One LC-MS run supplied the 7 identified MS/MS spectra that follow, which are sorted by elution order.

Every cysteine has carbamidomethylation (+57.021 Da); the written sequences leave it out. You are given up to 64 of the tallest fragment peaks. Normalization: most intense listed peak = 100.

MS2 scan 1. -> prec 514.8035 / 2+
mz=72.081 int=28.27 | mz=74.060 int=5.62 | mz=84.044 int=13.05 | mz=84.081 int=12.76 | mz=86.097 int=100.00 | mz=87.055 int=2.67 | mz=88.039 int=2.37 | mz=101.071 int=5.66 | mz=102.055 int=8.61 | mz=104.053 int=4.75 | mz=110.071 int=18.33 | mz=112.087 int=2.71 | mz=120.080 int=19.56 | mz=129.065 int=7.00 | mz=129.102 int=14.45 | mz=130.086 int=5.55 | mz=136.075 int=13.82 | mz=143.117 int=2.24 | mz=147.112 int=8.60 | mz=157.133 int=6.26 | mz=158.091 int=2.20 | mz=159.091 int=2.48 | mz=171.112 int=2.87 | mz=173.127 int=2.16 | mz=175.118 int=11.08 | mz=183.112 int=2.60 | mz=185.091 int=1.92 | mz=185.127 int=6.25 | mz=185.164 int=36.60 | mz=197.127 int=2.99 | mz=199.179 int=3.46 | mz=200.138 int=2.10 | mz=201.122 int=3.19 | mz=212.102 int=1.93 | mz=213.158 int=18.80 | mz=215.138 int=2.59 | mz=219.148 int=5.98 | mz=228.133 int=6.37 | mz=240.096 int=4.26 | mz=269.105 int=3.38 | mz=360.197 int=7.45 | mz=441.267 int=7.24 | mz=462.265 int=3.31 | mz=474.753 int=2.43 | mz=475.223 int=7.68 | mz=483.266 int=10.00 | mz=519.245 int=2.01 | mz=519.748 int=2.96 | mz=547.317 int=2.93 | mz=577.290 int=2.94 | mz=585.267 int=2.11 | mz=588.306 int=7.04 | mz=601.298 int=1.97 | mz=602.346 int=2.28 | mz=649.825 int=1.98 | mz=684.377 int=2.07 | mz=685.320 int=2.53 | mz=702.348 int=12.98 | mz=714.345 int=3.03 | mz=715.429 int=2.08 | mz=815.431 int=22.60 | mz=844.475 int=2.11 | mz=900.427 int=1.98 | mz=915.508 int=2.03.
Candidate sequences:
1) LAELIENVK	90%
Share of listed intensity explained: 41%
Ion assignments: 72.08 = V immonium | 84.04 = E-18 immonium | 84.08 = K-17 immonium | 86.10 = L/I immonium | 87.06 = N immonium | 102.06 = E immonium | 129.10 = y1-18 | 130.09 = y1-17 | 147.11 = y1 | 157.13 = a2 | 185.13 = b2 | 602.35 = y5 | 715.43 = y6 | 844.48 = y7 | 915.51 = y8
Probable co-eluting peptide: LVLNIDNAR (2+, m/z 514.30): 175.12 = y1 | 213.16 = b2 | 360.20 = y3 | 475.22 = y4 | 588.31 = y5 | 702.35 = y6 | 815.43 = y7

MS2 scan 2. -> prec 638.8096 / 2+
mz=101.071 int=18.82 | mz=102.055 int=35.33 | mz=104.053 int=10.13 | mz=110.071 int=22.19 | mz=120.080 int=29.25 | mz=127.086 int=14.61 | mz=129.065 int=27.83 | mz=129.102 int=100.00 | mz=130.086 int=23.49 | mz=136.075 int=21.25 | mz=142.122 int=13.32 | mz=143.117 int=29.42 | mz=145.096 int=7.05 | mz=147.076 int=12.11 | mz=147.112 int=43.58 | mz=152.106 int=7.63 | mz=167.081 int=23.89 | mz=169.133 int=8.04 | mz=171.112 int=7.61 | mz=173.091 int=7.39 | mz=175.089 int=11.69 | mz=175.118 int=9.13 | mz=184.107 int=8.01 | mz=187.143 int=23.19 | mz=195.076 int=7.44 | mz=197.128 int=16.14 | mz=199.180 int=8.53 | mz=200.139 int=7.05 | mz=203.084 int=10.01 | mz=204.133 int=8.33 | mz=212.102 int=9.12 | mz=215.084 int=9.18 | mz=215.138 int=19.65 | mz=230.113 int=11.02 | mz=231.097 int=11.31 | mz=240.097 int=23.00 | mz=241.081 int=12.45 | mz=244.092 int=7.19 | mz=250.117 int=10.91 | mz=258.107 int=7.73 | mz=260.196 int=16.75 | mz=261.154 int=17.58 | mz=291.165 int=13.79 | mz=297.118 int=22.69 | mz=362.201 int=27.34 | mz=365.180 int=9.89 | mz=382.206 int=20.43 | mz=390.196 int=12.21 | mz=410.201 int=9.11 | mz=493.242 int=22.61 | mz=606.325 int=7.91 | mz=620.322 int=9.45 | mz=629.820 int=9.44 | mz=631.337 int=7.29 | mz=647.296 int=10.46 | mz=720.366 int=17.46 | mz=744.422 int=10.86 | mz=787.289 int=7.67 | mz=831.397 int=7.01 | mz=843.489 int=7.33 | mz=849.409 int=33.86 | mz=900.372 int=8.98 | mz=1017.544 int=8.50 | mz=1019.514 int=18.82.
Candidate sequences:
1) EQGIENIMTGGK	90%
Share of listed intensity explained: 46%
Ion assignments: 101.07 = Q immonium | 102.06 = a1 | 104.05 = M immonium | 129.10 = y1-18 | 130.09 = y1-17 | 147.11 = y1 | 204.13 = y2 | 230.11 = a2 | 240.10 = b2-18 | 241.08 = b2-17 | 258.11 = b2 | 261.15 = y3 | 297.12 = b3-18 | 362.20 = y4 | 410.20 = b4-18 | 493.24 = y5 | 606.33 = y6 | 720.37 = y7 | 831.40 = y8-18 | 849.41 = y8 | 1019.51 = y10

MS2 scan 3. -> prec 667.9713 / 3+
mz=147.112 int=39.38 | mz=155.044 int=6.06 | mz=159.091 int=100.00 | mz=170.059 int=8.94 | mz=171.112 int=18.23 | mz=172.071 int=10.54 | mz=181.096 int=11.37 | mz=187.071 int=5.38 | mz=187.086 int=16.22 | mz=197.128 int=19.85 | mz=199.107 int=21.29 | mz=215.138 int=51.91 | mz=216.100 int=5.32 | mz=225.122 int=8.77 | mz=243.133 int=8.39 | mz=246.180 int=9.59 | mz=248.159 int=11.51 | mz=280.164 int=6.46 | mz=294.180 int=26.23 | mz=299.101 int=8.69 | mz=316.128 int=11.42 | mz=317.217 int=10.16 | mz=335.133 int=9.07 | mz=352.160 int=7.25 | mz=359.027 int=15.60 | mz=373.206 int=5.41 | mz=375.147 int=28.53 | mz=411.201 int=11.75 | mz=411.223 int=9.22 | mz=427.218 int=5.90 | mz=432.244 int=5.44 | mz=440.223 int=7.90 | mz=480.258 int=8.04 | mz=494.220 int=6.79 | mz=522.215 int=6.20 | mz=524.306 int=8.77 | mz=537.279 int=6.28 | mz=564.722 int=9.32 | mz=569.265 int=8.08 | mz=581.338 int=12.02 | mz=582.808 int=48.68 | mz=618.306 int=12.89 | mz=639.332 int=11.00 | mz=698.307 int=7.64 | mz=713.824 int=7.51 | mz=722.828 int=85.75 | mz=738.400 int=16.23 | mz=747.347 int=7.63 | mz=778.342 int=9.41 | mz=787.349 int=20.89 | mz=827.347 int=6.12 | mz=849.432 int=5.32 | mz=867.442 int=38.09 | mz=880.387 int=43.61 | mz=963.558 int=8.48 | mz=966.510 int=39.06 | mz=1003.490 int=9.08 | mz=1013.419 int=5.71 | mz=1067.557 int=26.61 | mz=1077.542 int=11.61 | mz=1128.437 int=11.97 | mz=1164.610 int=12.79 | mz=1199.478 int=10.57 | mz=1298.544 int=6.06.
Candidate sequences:
1) ELWEPRADEEEGEDAVK	99%
Share of listed intensity explained: 47%
Ion assignments: 147.11 = y1 | 159.09 = W immonium | 171.11 = internal-AV | 187.07 = internal-AD | 215.14 = a2 | 225.12 = b2-18 | 243.13 = b2 | 246.18 = y2 | 316.13 = internal-WE | 317.22 = y3 | 411.20 = b3-18 | 432.24 = y4 | 440.22 = internal-PRAD | 494.22 = y9-18(2+) | 569.27 = internal-PRADE | 618.31 = y6 | 698.31 = internal-PRADEE | 713.82 = y13-18(2+) | 722.83 = y13(2+) | 747.35 = y7 | 778.34 = y14-18(2+) | 787.35 = y14(2+) | 880.39 = y15(2+)
Probable co-eluting peptide: GNPTVEVDLYTK (2+, m/z 668.34): 172.07 = b2 | 248.16 = y2 | 411.22 = y3 | 524.31 = y4 | 639.33 = y5 | 738.40 = y6 | 867.44 = y7 | 966.51 = y8 | 1067.56 = y9 | 1164.61 = y10

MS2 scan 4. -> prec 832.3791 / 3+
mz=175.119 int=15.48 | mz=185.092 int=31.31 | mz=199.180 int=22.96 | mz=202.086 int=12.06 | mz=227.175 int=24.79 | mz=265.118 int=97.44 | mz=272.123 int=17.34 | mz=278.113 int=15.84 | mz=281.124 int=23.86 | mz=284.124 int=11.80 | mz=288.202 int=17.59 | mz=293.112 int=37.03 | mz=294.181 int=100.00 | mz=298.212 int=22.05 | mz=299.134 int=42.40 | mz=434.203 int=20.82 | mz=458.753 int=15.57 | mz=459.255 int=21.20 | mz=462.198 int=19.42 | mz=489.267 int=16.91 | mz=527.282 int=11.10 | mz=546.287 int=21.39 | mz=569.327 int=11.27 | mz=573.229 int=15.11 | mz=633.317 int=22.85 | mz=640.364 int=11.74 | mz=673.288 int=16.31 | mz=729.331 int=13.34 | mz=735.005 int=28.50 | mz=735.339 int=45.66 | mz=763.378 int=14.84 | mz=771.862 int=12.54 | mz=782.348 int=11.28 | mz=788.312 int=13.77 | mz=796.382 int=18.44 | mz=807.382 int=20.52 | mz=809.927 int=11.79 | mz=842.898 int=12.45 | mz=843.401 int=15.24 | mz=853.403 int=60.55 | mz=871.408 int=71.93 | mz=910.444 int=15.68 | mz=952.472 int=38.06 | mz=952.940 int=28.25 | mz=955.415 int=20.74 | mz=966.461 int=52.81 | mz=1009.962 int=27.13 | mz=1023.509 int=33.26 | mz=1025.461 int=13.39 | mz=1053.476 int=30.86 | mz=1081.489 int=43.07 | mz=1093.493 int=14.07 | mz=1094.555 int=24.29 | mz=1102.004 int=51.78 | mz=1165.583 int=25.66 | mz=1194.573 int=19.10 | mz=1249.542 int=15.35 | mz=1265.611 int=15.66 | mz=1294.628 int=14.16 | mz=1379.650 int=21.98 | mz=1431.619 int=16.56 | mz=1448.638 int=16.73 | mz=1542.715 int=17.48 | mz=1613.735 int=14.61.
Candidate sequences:
1) YEPSNYGAAYNAIDGNRETDFK	99%
Share of listed intensity explained: 56%
Ion assignments: 185.09 = internal-PS | 265.12 = a2 | 278.11 = internal-NY | 281.12 = internal-PSN-18 | 293.11 = b2 | 294.18 = y2 | 299.13 = internal-PSN | 462.20 = internal-PSNY | 573.23 = b5-18 | 735.01 = y20(3+) | 735.34 = y20(3+)+i | 771.86 = y13(2+) | 807.38 = y14(2+) | 842.90 = y15(2+) | 843.40 = y15(2+)+i | 871.41 = y16(2+) | 952.94 = y17(2+) | 966.46 = y8 | 1009.96 = y18(2+) | 1053.48 = y19(2+) | 1081.49 = y9 | 1093.49 = y20-17(2+) | 1102.00 = y20(2+) | 1194.57 = y10 | 1265.61 = y11 | 1379.65 = y12 | 1542.72 = y13

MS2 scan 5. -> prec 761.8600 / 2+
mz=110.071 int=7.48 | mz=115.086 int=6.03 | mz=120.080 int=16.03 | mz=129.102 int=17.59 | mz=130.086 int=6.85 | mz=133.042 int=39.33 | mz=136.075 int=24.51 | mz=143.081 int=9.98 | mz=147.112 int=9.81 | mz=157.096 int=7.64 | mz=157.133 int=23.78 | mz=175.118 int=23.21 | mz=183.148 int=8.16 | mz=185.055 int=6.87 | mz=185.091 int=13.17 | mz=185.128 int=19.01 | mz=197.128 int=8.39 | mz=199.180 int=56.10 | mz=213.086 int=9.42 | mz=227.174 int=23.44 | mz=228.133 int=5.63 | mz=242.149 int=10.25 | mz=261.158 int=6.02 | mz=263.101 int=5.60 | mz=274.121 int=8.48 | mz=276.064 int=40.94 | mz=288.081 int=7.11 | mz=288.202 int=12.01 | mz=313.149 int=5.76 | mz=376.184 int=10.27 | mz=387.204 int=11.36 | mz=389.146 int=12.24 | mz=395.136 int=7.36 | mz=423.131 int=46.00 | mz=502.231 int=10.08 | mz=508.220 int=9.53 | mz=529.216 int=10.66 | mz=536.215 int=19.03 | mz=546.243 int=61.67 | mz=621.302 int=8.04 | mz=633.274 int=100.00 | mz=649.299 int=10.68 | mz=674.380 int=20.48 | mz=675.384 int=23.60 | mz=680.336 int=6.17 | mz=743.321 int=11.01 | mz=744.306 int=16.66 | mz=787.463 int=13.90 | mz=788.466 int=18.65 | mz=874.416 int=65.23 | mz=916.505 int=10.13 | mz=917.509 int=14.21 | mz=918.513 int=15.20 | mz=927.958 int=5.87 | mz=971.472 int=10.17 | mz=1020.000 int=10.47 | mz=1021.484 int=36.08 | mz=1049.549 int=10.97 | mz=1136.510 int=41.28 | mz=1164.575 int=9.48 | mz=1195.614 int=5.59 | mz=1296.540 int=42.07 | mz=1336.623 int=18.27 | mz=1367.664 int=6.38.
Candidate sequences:
1) LLCDFLQSPNCR	99%
Share of listed intensity explained: 66%
Ion assignments: 120.08 = F immonium | 133.04 = C(cam) immonium | 157.10 = internal-SP-28 | 175.12 = y1 | 185.09 = internal-SP | 199.18 = a2 | 227.17 = b2 | 242.15 = internal-LQ | 261.16 = internal-FL | 263.10 = internal-DF | 274.12 = internal-LC | 276.06 = internal-CD | 313.15 = internal-QSP | 376.18 = internal-DFL | 387.20 = b3 | 389.15 = internal-LCD | 423.13 = internal-CDF | 502.23 = b4 | 529.22 = y4-17 | 536.22 = internal-LCDF | 546.24 = y4 | 621.30 = a5 | 633.27 = y5 | 649.30 = b5 | 743.32 = y6-18 | 744.31 = y6-17 | 874.42 = y7 | 1021.48 = y8 | 1136.51 = y9 | 1296.54 = y10

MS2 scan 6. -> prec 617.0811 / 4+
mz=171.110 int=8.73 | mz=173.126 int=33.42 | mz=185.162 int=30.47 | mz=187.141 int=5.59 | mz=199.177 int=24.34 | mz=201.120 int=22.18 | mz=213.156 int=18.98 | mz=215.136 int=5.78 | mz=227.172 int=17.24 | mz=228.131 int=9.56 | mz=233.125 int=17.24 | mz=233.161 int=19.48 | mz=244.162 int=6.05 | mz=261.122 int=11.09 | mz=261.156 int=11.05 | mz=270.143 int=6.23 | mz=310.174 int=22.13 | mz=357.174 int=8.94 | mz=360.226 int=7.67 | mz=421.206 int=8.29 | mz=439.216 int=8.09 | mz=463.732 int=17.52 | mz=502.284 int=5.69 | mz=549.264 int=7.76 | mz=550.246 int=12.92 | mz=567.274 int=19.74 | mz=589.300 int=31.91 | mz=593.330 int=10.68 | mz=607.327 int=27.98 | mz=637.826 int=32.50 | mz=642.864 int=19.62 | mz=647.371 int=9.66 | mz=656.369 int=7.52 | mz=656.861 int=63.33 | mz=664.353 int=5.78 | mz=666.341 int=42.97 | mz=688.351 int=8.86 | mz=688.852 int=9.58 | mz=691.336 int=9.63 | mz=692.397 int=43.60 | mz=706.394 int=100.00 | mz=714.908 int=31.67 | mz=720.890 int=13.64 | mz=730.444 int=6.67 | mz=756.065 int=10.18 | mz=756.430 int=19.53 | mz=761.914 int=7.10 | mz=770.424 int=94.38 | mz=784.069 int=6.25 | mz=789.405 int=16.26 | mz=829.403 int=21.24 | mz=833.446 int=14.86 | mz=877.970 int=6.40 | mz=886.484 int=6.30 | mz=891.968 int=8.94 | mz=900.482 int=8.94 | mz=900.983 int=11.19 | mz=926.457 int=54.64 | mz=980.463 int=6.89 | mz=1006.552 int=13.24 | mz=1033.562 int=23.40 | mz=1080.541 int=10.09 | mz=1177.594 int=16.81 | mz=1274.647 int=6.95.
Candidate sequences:
1) VTERLESLREVVQPYVQEYK	99%
Share of listed intensity explained: 54%
Ion assignments: 173.13 = a2 | 201.12 = b2 | 228.13 = internal-VQ | 233.13 = internal-PY-28 | 261.12 = internal-PY | 310.17 = y2 | 357.17 = internal-VQE | 421.21 = y3-18 | 439.22 = y3 | 463.73 = y7(2+) | 549.26 = y4-18 | 550.25 = y4-17 | 567.27 = y4 | 607.33 = b10(2+) | 656.86 = b11(2+) | 666.34 = y5 | 706.39 = b12(2+) | 761.91 = b13-17(2+) | 770.42 = b13(2+) | 789.41 = y19(3+) | 829.40 = y6 | 891.97 = b15-17(2+) | 900.48 = b15(2+) | 900.98 = b15(2+)+i | 926.46 = y7
Probable co-eluting peptide: VIFITPPPLHEAAWEK (3+, m/z 616.67): 213.16 = b2 | 360.23 = b3 | 1080.54 = y9 | 1177.59 = y10 | 1274.65 = y11

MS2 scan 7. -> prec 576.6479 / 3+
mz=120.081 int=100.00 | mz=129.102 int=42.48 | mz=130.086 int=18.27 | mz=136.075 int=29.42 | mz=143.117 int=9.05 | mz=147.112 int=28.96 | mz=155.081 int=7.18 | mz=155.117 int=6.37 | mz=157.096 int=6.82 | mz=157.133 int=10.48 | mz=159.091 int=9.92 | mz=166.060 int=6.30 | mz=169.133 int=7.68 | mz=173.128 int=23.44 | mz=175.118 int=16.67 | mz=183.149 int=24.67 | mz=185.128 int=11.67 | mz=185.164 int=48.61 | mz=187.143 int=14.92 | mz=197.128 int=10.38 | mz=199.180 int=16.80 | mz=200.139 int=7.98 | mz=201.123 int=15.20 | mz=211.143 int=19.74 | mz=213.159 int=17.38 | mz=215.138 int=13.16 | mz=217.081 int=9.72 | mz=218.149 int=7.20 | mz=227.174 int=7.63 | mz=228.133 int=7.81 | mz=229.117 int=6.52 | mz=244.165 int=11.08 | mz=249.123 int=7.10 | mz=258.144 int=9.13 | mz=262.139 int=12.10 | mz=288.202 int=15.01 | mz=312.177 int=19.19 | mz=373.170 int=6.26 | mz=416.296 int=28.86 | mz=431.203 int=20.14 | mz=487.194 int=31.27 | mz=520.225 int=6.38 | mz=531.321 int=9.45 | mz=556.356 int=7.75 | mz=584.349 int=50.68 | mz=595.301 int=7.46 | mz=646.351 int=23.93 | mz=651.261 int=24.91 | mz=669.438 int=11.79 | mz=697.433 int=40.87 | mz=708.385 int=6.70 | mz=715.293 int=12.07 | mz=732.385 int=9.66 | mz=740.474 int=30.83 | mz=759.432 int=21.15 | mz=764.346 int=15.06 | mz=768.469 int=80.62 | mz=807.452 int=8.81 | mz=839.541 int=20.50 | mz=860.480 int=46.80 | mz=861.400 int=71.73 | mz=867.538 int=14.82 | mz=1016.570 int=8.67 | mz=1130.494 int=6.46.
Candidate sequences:
1) RGIVSALAVPLMEEDK	99%
Share of listed intensity explained: 42%
Ion assignments: 129.10 = y1-18 | 130.09 = y1-17 | 147.11 = y1 | 258.14 = internal-VSA | 262.14 = y2 | 373.17 = y3-18 | 431.20 = y7(2+) | 520.23 = y4 | 556.36 = a6 | 584.35 = b6 | 651.26 = y5 | 669.44 = a7 | 697.43 = b7 | 715.29 = internal-PLMEED | 740.47 = a8 | 764.35 = y6 | 768.47 = b8 | 839.54 = a9 | 861.40 = y7 | 867.54 = b9
Probable co-eluting peptide: VLVMHGGLFSEDGVTLDDLRK (4+, m/z 576.05): 213.16 = b2 | 416.30 = y3 | 531.32 = y4 | 646.35 = y5 | 759.43 = y6 | 807.45 = b8 | 860.48 = y7 | 1016.57 = y9

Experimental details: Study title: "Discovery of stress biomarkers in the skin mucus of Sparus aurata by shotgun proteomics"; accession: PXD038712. Sample organism: Sparus aurata. Experimental condition: material: skin mucus; treatment: hypoxia. Protease for the digest: trypsin. MS used: Q Exactive.